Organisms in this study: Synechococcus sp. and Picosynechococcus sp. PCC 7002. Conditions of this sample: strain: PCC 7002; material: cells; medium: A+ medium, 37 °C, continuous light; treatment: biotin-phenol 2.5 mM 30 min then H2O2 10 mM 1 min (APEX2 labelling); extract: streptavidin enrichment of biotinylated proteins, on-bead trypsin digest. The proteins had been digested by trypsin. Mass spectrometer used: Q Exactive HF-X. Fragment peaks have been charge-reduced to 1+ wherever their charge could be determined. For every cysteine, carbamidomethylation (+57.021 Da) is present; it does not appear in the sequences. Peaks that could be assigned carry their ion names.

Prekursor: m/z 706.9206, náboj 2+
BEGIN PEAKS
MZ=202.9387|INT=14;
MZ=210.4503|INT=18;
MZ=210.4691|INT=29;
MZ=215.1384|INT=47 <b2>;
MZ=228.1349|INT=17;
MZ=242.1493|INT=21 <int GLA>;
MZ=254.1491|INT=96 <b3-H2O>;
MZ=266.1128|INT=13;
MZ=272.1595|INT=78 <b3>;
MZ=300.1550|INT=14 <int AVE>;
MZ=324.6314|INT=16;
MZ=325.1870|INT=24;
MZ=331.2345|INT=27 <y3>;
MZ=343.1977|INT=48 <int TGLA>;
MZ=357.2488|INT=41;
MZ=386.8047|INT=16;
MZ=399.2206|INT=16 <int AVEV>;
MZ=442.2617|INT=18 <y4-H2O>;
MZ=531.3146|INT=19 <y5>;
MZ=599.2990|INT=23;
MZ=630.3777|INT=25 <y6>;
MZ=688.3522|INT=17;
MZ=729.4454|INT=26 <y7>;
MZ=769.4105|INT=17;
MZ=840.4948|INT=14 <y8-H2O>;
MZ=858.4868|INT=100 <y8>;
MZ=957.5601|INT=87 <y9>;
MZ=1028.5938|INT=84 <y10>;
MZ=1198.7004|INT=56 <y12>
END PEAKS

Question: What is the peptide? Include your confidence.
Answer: ITGLAVEVVAEAIK 0.99

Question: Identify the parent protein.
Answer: Polyribonucleotide nucleotidyltransferase (pnp, B1XJU0, Picosynechococcus sp.), residues 521 to 534.

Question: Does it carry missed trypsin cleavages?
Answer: Zero missed sites.